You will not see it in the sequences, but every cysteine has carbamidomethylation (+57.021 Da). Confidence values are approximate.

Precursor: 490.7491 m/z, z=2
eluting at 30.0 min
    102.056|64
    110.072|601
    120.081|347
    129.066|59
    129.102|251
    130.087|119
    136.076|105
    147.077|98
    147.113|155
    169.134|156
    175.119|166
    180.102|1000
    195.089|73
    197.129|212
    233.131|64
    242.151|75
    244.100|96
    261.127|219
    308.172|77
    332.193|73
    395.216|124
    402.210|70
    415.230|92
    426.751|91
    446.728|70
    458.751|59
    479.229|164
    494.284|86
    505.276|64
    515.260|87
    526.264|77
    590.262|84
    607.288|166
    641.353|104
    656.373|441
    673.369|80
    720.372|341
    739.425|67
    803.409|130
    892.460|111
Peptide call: LM[+15.9949]LQM[+15.9949]NAK (prob. 99%)
Molecular formula: C40H73N11O13S2; Calculated monoisotopic mass: 979.4831 Da; Error: +0.6 ppm; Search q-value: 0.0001; Protein: M-phase phosphoprotein 6 (MPHOSPH6, Q99547); Protein's organism: Homo sapiens; Neutral mass: 979.484 Da; Residues whose order the peaks leave open: L1-M2, N6-A7
Assignments:
129.102,y1-H2O
130.087,y1-NH3
147.113,y1
197.129,b2-CH4SO
233.131,a2
261.127,b2
332.193,y3
415.230,y4-CH4SO
458.751,precursor-CH4SO(2+)
479.229,y4
590.262,y5-NH3
607.288,y5
656.373,y6-CH4SO
720.372,y6
803.409,y7-CH4SO

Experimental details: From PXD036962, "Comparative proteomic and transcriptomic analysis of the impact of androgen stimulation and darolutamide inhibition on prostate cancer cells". Sampled organism(s): Homo sapiens. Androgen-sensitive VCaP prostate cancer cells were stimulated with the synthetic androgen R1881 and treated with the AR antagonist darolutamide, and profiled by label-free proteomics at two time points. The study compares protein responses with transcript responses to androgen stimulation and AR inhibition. Recorded for this sample: strain: VCaP; material: prostate cancer cell line. Peptides were generated by digestion with trypsin. The spectra come from Q Exactive Plus, and fragmentation was by HCD.